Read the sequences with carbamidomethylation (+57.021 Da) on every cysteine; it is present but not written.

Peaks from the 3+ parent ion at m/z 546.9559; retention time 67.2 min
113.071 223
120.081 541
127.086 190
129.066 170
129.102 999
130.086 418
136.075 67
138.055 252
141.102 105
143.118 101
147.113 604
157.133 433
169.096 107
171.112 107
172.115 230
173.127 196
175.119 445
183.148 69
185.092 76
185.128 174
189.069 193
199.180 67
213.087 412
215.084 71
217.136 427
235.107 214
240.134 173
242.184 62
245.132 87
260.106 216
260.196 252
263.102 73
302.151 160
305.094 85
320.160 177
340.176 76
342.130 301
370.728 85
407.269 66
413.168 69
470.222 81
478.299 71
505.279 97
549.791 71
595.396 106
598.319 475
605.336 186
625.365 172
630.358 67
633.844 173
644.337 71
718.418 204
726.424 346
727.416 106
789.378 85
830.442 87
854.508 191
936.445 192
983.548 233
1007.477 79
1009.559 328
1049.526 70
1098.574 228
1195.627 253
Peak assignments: y_1 (147.113); y_2 (260.196); y_3 (407.269); y_4 (478.299); y_5 (625.365); y_6 (726.424); y_7 (854.508); y_8 (983.548); y_9 (1098.574); y_9++ (549.791); y_10 (1195.627); y_10++ (598.319); y_11++ (633.844); b_2 (129.066); b_3 (260.106); y_1-H2O (129.102); y_1-NH3 (130.086); y_2-H2O (242.184); int GMI (302.151); int TFA (320.160); int PDE (342.130); int PDEK (470.222); immonium F (120.081)
ID: AGMIAPDEKTFAFLK, tentative or AGMIAPDEKTFAFIK, tentative

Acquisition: This sample is of Hyphomicrobium sp. MC8b origin. Experimental condition: strain: MC8b; material: cells; medium: mineral minimal medium; time: exponential phase; genome: PRJEB40967. Proteins were cut into peptides with trypsin. These spectra were measured on Q Exactive HF.